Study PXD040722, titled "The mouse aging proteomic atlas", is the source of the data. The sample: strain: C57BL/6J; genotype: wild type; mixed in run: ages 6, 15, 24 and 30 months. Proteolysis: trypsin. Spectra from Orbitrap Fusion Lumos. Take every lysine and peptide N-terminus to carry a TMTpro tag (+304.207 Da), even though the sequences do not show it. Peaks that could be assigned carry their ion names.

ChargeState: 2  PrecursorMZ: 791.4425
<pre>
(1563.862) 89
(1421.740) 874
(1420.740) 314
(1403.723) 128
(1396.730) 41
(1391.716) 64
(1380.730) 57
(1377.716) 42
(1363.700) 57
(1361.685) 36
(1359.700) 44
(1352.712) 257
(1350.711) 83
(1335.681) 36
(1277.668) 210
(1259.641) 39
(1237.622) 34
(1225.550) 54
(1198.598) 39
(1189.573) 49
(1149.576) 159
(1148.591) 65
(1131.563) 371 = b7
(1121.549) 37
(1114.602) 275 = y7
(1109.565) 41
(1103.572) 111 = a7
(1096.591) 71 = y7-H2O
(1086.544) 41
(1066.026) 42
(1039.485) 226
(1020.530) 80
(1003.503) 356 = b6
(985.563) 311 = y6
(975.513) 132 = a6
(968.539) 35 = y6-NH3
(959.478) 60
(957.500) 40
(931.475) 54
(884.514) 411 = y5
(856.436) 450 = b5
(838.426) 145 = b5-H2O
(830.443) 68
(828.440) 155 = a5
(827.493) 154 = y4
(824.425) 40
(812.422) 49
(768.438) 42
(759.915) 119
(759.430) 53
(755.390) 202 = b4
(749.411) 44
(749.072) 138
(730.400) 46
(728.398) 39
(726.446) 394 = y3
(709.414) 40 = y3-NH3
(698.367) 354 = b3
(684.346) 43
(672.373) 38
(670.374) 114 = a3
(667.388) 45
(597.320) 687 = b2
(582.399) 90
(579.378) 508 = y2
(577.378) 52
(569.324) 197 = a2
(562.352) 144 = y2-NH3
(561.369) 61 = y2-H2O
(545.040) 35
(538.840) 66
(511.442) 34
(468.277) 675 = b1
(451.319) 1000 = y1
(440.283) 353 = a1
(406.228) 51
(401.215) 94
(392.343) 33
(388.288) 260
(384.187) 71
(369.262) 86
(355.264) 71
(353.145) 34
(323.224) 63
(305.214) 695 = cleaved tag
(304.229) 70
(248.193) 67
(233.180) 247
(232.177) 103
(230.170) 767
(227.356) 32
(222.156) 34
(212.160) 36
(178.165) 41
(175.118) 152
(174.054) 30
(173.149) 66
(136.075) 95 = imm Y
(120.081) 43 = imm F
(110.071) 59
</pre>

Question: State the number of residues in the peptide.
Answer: 8 amino acid residues.

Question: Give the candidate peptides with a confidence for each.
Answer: YETGTFQK (99%)

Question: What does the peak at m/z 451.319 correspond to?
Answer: m/z 451.319, ion y1, the last residue (K), charge 1+.

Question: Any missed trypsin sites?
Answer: Missed sites: 0.

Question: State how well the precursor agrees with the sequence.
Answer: Taking 791.4421 as the calculated m/z, the error equals +0.6 ppm.

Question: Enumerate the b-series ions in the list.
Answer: b1, b2, b3, b4, b5, b6 and b7.